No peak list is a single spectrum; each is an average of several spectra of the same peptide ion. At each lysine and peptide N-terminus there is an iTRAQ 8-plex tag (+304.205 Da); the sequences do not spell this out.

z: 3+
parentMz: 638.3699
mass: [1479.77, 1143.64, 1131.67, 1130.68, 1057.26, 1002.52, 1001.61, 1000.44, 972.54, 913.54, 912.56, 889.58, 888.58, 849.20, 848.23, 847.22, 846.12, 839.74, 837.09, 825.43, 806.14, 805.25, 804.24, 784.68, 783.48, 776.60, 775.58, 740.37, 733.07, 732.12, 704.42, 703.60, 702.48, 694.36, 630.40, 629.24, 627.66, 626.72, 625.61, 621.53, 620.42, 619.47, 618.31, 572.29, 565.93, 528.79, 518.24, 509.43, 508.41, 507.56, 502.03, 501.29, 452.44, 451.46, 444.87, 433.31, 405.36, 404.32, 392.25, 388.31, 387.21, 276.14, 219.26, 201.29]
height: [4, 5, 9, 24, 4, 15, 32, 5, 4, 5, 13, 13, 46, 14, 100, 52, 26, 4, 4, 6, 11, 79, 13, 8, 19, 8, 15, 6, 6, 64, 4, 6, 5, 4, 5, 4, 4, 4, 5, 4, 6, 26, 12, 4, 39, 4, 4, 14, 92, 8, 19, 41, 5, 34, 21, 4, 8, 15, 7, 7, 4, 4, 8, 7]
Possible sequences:
1. QAEAALIEFQGK (0.99)
Calculated mass: 1912.0879 Da | Bond coverage: 6 of 11 | Residues the ladder does not order: Q1-A5, F9-Q10
Ions assigned:
* 508.41 = y2
* 732.12 = b11++
* 888.58 = b6
* 501.29 = b7++
* 565.93 = b8++
* 451.46 = y1
* 1001.61 = b7
* 619.47 = y3-NH3
* 1130.68 = b8
* 444.87 = b6++
* 783.48 = y4
* 1002.52 = b7 isotope
* 775.58 = b5
* 509.43 = y2 isotope
* 889.58 = b6 isotope
* 912.56 = y5
* 1131.67 = b8 isotope
* 776.60 = b5 isotope
* 392.25 = y4++
* 703.60 = b10++
* 620.42 = y3-NH3 isotope
* 630.40 = b9-H2O++
* 913.54 = y5 isotope
* 452.44 = y1 isotope
* 694.36 = b10-H2O++

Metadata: Organism: Arabidopsis thaliana. The fragments were produced by CID. Fragment tolerance: 0.5 m/z.